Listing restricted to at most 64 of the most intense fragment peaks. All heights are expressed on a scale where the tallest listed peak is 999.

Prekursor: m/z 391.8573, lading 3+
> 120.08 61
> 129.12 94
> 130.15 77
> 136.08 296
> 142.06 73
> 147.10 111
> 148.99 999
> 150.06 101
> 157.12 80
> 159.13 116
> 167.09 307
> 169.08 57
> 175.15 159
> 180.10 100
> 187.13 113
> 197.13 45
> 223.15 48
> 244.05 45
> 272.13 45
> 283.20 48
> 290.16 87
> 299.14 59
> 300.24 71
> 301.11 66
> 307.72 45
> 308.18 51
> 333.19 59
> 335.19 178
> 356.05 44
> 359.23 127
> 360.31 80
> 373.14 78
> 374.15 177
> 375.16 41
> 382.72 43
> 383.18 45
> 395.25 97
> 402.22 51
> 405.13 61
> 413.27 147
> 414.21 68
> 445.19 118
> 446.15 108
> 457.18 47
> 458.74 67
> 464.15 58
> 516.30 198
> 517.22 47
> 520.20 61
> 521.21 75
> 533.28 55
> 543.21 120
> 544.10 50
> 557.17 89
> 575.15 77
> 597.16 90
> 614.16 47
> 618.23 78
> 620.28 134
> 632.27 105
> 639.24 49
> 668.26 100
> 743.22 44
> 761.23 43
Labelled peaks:
y1	147.10
y3++	159.13
y8++	458.74
b3	359.23
b5	597.16
y1-H2O	129.12
b5-H2O++	290.16
Proposed peptide: QETHTMEAVK
Confidence: probable
Mods: none; Theoretical neutral mass: 1172.5496 Da; Mass error: +0.4 ppm; Matched intensity: 11%; Bonds covered: 5 of 9; Protein match: Phenylalanine--tRNA ligase, mitochondrial (Fars2, Q99M01); Location: 228-237; Organism: Mus musculus; Observed mass: 1172.550 Da; Order not shown by the fragments: Q1-E2, H4-T5, M6-E7, A8-V9

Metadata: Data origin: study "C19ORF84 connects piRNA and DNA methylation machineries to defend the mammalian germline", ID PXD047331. Origin (species): Mus musculus. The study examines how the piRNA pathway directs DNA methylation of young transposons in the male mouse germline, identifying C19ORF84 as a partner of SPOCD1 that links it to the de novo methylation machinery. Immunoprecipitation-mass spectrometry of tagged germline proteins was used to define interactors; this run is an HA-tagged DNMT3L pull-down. The peptides result from digestion with trypsin. Note that the data were acquired on Orbitrap Fusion Lumos with HCD fragmentation. Fragment m/z values are accurate only to about 0.5.